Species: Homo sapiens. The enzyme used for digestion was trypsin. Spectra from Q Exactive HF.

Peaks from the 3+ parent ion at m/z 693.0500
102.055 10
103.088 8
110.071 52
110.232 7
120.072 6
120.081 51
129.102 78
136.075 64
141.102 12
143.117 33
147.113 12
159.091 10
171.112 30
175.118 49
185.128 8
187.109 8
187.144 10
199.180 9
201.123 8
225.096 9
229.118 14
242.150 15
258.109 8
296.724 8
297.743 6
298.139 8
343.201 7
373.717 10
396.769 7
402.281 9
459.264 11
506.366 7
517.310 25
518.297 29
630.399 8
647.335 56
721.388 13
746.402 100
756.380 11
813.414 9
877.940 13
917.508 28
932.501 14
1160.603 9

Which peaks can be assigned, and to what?
175.118 -> y(1) +R; 518.297 -> y(4) +ETL; 647.335 -> y(5) +E; 746.402 -> y(6) +V; 932.501 -> y(8) +SV; 1160.603 -> y(10) +LD; 171.112 -> b(2) +LG; 242.150 -> b(3) +A; 721.388 -> b(7); 917.508 -> b(9) +PV; 459.264 -> b(9)++; 143.117 -> a(2); 185.128 -> AL internal; 187.109 -> SV internal; 201.123 -> LD-CO internal; 229.118 -> LD internal; 102.055 -> Imm-E; 110.071 -> Imm-H

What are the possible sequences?
1. LGALQHTPVLDSVVEETLR | 99%

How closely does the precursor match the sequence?
Calc. m/z 693.0478, error +3.2 ppm.